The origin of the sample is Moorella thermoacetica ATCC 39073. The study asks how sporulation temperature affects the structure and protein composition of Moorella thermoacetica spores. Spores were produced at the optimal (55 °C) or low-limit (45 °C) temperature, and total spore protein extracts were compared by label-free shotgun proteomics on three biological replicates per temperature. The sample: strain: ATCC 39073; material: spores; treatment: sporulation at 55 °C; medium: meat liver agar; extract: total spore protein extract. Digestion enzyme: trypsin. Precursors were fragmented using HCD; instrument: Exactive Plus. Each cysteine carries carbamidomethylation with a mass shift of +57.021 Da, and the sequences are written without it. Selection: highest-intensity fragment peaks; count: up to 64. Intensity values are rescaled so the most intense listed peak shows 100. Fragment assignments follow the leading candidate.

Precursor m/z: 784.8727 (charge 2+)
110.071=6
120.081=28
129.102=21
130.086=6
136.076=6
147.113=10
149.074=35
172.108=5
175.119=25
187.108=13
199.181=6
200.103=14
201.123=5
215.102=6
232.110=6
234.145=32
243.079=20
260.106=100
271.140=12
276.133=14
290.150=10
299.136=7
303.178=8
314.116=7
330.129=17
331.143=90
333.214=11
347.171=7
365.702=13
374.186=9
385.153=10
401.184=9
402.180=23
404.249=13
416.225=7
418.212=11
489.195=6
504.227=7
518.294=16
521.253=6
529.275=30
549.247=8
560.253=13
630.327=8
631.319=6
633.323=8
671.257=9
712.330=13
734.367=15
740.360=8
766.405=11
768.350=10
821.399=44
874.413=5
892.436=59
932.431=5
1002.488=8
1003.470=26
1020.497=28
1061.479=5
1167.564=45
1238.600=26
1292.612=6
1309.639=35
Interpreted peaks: 147.113 -> y1 | 234.145 -> y2 | 333.214 -> y3 | 404.249 -> y4 | 518.294 -> y5 | 633.323 -> y6 | 734.367 -> y7 | 821.399 -> y8 | 892.436 -> y9 | 1020.497 -> y10 | 1167.564 -> y11 | 1238.600 -> y12 | 1309.639 -> y13 | 260.106 -> b2 | 331.143 -> b3 | 402.180 -> b4 | 549.247 -> b5 | 129.102 -> y1-H2O | 130.086 -> y1-NH3 | 1002.488 -> y10-H2O | 1003.470 -> y10-NH3 | 1292.612 -> y13-NH3 | 243.079 -> b2-NH3 | 314.116 -> b3-NH3 | 385.153 -> b4-NH3 | 232.110 -> a2 | 374.186 -> a4 | 521.253 -> a5 | 172.108 -> internal QA-CO | 187.108 -> internal VS | 200.103 -> internal QA | 271.140 -> internal QAA | 276.133 -> internal FQ | 290.150 -> internal AAF | 347.171 -> internal AFQ | 418.212 -> internal QAAF | 120.081 -> imm F
Peptide call: MQAAFQASTDNAVSK 0.99
PTMs: none; Elemental formula: C65H105N19O24S; Theoretical neutral mass: 1567.7301 Da; Cleavages seen: 13 of 14; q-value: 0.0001; Observed mass: 1567.731 Da